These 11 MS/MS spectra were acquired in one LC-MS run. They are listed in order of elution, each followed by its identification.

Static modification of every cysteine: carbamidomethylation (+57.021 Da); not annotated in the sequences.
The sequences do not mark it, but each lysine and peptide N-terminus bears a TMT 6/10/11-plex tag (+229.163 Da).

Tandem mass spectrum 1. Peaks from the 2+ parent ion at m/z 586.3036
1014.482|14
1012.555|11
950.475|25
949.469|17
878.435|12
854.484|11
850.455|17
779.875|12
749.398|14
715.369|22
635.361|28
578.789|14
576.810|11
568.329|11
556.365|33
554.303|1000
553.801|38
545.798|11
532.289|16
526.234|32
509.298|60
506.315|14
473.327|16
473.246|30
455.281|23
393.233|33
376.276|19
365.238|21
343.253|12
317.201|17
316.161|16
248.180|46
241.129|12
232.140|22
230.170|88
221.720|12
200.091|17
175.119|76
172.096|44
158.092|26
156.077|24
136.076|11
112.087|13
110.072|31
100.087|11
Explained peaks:
112.087 → imm R-NH3
136.076 → imm Y
158.092 → y1-NH3
175.119 → y1
230.170 → tag ion
365.238 → a1
393.233 → b1
473.246 → y5-CH4SO
506.315 → b2
554.303 → precursor-CH4SO²⁺
635.361 → b3
715.369 → y7-CH4SO
749.398 → b5
850.455 → b6
Possible identities:
  YLEGGTM(ox)R [90%]
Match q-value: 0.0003
Precursor neutral mass: 1170.593 Da

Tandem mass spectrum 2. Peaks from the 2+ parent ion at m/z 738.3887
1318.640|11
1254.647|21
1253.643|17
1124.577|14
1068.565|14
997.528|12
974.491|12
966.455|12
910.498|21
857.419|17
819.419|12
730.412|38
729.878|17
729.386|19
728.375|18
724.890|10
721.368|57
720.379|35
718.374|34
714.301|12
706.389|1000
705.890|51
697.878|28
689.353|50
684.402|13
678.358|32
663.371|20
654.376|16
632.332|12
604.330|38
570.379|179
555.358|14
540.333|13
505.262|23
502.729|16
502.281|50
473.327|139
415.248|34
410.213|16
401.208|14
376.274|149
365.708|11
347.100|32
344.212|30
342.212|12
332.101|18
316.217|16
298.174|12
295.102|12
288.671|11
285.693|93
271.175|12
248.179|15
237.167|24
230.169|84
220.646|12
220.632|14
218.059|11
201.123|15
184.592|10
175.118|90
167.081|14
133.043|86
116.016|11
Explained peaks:
175.118 → y1
230.169 → tag ion
271.175 → y2-NH3
316.217 → a1
342.212 → y3-NH3
344.212 → b1
415.248 → b2
502.281 → b3
555.358 → y5-CH4SO
684.402 → y6-CH4SO
706.389 → precursor-CH4SO²⁺
728.375 → b5
729.386 → precursor-H2O²⁺
729.878 → precursor-NH3²⁺
857.419 → b6
910.498 → y8-CH4SO
974.491 → y8
997.528 → y9-CH4SO
1068.565 → y10-CH4SO
1124.577 → b9-CH4SO
Possible identities:
  NASPEEM(ox)IAIR [90%]
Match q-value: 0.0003
Precursor neutral mass: 1474.763 Da
Another precursor seems to contribute: M(ox)QVNTM(ox)DCQGCGNCADICPPK/4 at m/z 737.32, with y1 376.274, y2 473.327, b2 505.262, y3 570.379, b3 604.330, b4 718.374, y4 730.412, b5 819.419, b6 966.455

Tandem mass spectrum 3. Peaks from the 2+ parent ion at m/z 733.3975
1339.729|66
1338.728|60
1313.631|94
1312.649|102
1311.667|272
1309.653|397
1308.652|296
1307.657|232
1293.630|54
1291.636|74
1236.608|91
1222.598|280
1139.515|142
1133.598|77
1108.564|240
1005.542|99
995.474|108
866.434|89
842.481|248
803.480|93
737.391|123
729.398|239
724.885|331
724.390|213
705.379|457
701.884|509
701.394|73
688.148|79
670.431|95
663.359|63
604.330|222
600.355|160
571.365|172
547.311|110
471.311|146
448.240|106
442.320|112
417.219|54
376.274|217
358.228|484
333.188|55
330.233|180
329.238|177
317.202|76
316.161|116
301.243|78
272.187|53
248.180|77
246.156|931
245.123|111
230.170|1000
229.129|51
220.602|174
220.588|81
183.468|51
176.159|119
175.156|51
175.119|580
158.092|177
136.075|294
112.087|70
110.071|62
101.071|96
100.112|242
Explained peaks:
101.071 → imm Q
112.087 → imm R-NH3
136.075 → imm Y
158.092 → y1-NH3
175.119 → y1
230.170 → tag ion
245.123 → y2-NH3
316.161 → y3-NH3
330.233 → a1
333.188 → y3
358.228 → b1
471.311 → b2
600.355 → b3
724.390 → precursor-H2O²⁺
724.885 → precursor-NH3²⁺
729.398 → b4
737.391 → y6
842.481 → b5
866.434 → y7
995.474 → y8
1005.542 → b6
1108.564 → y9
1133.598 → b7
Possible identities:
  QLEELYQASR [99%]
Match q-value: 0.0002
Precursor neutral mass: 1464.780 Da
Another precursor seems to contribute: VLEVGCGYDAR/2 at m/z 734.38, with y2 246.156, b2 442.320, b3 571.365, b4 670.431, y10 1139.515, b9 1222.598, b10 1293.630

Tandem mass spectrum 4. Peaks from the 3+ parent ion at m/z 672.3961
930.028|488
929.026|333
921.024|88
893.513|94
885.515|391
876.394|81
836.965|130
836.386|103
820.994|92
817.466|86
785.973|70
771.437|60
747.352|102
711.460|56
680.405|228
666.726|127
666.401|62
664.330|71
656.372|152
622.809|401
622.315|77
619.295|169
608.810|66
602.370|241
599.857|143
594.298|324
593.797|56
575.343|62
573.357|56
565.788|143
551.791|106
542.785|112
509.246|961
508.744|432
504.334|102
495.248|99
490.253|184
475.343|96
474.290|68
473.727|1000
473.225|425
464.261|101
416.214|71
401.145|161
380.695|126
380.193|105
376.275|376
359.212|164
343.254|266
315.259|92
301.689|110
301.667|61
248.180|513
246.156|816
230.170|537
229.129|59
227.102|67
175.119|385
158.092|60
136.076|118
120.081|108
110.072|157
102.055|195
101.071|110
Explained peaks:
101.071 → imm Q
102.055 → imm E
158.092 → y1-NH3
175.119 → y1
229.129 → y2-NH3
230.170 → tag ion
246.156 → y2
315.259 → a1
343.254 → b1
474.290 → b2
575.343 → b3
599.857 → y9²⁺
656.372 → y6
666.726 → precursor-NH3³⁺
680.405 → b8²⁺
817.466 → b5
820.994 → b11²⁺
836.965 → y13²⁺
885.515 → b12²⁺
921.024 → b13²⁺
Possible identities:
  LMTLEQGKPLAEAR [99%]
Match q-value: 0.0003
Precursor neutral mass: 2014.166 Da

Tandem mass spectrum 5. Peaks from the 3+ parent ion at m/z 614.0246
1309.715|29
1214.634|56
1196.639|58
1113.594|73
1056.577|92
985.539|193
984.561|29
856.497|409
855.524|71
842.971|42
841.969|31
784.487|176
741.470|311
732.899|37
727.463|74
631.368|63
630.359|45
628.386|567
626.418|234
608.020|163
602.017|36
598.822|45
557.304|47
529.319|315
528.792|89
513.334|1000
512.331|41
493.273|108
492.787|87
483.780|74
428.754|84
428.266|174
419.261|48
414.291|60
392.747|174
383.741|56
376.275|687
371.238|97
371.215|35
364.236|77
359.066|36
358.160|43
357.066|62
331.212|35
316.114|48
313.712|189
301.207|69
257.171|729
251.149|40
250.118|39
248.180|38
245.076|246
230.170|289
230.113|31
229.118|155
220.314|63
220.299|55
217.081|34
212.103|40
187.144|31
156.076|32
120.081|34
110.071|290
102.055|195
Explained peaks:
102.055 → imm E
110.071 → imm H
212.103 → internal AGT-H2O
217.081 → internal DE-CO
229.118 → internal ID
230.113 → internal AGT
230.170 → tag ion
245.076 → internal DE
251.149 → internal LH
257.171 → y2²⁺
301.207 → b1
313.712 → y3²⁺
316.114 → internal DEA
358.160 → internal IDE
364.236 → y4²⁺
376.275 → y1
383.741 → y5-H2O²⁺
392.747 → y5²⁺
414.291 → b2
419.261 → y6-H2O²⁺
428.266 → y6²⁺
483.780 → y7-H2O²⁺
492.787 → y7²⁺
513.334 → y2
529.319 → b3
608.020 → precursor-H2O³⁺
626.418 → y3
628.386 → b4
727.463 → y4
732.899 → b12²⁺
741.470 → b5
784.487 → y5
855.524 → y6
856.497 → b6
984.561 → y7
985.539 → b7
1056.577 → b8
1113.594 → b9
1196.639 → b10-H2O
1214.634 → b10
1309.715 → b11-H2O
Possible identities:
  AIDVIDEAGTLHK [99%]
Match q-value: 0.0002
Precursor neutral mass: 1839.052 Da

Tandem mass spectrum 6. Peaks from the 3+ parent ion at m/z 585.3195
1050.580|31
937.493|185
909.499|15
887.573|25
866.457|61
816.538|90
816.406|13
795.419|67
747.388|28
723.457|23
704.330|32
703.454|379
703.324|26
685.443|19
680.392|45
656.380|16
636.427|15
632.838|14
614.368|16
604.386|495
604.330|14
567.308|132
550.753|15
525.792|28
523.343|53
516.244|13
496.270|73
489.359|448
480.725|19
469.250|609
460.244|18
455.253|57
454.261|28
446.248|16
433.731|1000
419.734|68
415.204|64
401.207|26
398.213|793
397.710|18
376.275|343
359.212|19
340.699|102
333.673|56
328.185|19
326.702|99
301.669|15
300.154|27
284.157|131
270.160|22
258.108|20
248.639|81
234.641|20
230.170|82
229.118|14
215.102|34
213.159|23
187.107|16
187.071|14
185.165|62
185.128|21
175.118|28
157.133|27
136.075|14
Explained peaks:
136.075 → imm Y
230.170 → tag ion
333.673 → b4²⁺
376.275 → y1
415.204 → b5²⁺
454.261 → b2
480.725 → b6²⁺
516.244 → b7²⁺
523.343 → y2
550.753 → b8-H2O²⁺
636.427 → y3
723.457 → y4
Possible identities:
  SHPDYMASLFK [90%]
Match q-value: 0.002
Precursor neutral mass: 1752.937 Da
Another precursor seems to contribute: EHAIDAAIVDLK/3 at m/z 585.01, with y2 489.359, b2 496.270, b3 567.308, y3 604.386, b4 680.392, y4 703.454, b5 795.419, y5 816.538, b6 866.457, y6 887.573, b7 937.493, b8 1050.580

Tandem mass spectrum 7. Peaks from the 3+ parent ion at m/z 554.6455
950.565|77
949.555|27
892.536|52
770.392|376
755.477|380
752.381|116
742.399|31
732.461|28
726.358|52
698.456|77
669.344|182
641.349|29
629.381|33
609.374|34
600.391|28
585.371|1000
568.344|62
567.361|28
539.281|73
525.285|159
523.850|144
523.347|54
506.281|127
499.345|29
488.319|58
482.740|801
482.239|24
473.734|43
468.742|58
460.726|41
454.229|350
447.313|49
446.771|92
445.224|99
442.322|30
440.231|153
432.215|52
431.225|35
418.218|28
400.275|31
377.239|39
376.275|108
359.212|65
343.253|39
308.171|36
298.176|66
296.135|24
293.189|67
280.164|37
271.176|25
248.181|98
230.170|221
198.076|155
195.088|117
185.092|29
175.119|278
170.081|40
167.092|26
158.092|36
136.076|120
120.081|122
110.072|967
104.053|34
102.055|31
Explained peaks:
102.055 → imm E
110.072 → imm H
120.081 → imm F
136.076 → imm Y
158.092 → y1-NH3
167.092 → internal HG-CO
175.119 → y1
185.092 → internal PS
195.088 → internal HG
230.170 → tag ion
271.176 → y2-NH3
280.164 → internal IPS-H2O
293.189 → y5²⁺
296.135 → internal THG
298.176 → internal IPS
308.171 → internal HGI
359.212 → b1
445.224 → b5-H2O²⁺
446.771 → y8²⁺
454.229 → b5²⁺
473.734 → b6-H2O²⁺
482.740 → b6²⁺
488.319 → y4
506.281 → b2
539.281 → b7²⁺
567.361 → y5-H2O
568.344 → y5-NH3
585.371 → y5
641.349 → a3
669.344 → b3
698.456 → y6
742.399 → a4
752.381 → b4-H2O
755.477 → y7
770.392 → b4
892.536 → y8
Possible identities:
  EFYTHGIPSLLR [99%]
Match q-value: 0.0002
Precursor neutral mass: 1660.915 Da

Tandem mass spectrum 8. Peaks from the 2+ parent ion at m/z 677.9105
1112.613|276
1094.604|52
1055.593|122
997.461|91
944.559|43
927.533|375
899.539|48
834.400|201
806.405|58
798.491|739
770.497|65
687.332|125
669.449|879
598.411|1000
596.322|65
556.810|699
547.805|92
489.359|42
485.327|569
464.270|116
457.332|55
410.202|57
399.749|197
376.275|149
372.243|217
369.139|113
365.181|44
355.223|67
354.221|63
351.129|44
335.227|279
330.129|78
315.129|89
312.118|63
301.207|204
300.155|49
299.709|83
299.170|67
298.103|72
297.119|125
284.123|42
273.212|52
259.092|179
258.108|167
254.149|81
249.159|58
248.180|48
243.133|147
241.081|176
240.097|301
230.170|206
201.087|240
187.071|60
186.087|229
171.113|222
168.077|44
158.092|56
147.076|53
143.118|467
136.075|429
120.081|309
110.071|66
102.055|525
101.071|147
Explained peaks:
102.055 → imm E
120.081 → imm F
230.170 → tag ion
273.212 → a1
301.207 → b1
376.275 → y1
489.359 → y2
Possible identities:
  AFFAAEIK [90%]
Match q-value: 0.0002
Precursor neutral mass: 1353.806 Da

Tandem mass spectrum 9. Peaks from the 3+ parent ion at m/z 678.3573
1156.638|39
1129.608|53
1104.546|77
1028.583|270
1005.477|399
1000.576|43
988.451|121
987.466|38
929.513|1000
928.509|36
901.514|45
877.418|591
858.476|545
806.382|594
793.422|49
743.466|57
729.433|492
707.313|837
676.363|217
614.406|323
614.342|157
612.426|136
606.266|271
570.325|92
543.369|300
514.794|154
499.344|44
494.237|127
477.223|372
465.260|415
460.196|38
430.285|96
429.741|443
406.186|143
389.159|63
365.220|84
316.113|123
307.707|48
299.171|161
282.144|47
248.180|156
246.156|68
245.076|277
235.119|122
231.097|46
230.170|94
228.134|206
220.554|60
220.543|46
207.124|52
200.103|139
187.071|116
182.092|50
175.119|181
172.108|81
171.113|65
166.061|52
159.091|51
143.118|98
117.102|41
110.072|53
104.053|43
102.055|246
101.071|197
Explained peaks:
101.071 → imm Q
102.055 → imm E
143.118 → internal AV-CO
171.113 → internal AV
172.108 → internal QA-CO
175.119 → y1
187.071 → internal AD
200.103 → internal QA
228.134 → internal VQ
230.170 → tag ion
231.097 → internal TE
245.076 → internal DE
246.156 → y2
299.171 → internal AVQ
316.113 → internal ADE
389.159 → y3-NH3
406.186 → y3
430.285 → b2
460.196 → y4-NH3
477.223 → y4
494.237 → y9-H2O²⁺
543.369 → b3
606.266 → y5
614.406 → b4
707.313 → y6
729.433 → b5
806.382 → y7
858.476 → b6
877.418 → y8
901.514 → a7
929.513 → b7
987.466 → y9-H2O
988.451 → y9-NH3
1005.477 → y9
1028.583 → b8
1104.546 → y10
1156.638 → b9
Possible identities:
  SLLADEAVQAVTEACAR [99%]
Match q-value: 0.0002
Precursor neutral mass: 2032.050 Da

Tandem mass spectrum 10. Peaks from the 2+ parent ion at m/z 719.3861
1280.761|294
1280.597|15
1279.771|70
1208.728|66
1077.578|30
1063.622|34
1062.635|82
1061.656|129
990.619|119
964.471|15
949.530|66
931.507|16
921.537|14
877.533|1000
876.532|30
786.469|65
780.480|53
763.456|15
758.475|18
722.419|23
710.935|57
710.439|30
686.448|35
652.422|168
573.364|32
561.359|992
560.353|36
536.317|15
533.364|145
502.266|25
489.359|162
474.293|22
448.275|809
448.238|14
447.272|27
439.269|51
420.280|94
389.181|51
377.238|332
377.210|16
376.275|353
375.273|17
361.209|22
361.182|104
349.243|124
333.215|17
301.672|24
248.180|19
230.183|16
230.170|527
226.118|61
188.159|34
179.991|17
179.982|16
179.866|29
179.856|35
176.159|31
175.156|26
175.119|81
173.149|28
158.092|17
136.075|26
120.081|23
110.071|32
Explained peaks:
120.081 → imm F
158.092 → y1-NH3
175.119 → y1
230.170 → tag ion
333.215 → a1
361.182 → y3
361.209 → b1
474.293 → b2
573.364 → b3
686.448 → b4
964.471 → y8
1077.578 → b7
Possible identities:
  MLVLFEDGER [90%]
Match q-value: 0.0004
Precursor neutral mass: 1436.758 Da
Another precursor seems to contribute: FALPQYLK/2 at m/z 719.45, with y1 376.275, b2 448.275, y2 489.359, b3 561.359, y3 652.422, y4 780.480, b5 786.469, y5 877.533, b6 949.530, y6 990.619, y7 1061.656

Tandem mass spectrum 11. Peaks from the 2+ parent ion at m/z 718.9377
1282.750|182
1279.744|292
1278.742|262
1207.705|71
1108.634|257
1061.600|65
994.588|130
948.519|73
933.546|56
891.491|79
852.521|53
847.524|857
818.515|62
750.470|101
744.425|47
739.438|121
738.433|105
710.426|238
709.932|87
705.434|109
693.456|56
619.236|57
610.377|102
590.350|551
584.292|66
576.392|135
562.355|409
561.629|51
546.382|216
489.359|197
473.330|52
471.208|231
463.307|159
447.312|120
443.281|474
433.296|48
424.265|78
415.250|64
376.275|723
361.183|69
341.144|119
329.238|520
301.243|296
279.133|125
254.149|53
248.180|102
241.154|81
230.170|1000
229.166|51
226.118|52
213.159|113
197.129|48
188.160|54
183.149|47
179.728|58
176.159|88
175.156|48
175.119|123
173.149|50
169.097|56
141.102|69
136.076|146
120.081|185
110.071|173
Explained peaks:
120.081 → imm F
230.170 → tag ion
301.243 → a1
329.238 → b1
376.275 → y1
424.265 → y6²⁺
443.281 → b2
489.359 → y2
546.382 → y3
562.355 → a3
590.350 → b3
693.456 → y4
709.932 → precursor-H2O²⁺
710.426 → precursor-NH3²⁺
744.425 → b5
750.470 → y5
847.524 → y6
891.491 → b6
948.519 → b7
994.588 → y7
1061.600 → b8
1108.634 → y8
Possible identities:
  VNFPGFGLK [99%]
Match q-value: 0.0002
Precursor neutral mass: 1435.861 Da

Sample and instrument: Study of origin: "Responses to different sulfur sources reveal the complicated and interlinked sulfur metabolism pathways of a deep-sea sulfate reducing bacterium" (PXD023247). Organism: Oceanidesulfovibrio marinus. Experimental condition: run type: fraction series; strain: CS1; material: cells. enzyme=trypsin. The mass spectrometer used was Q Exactive Plus, with HCD as the fragmentation method.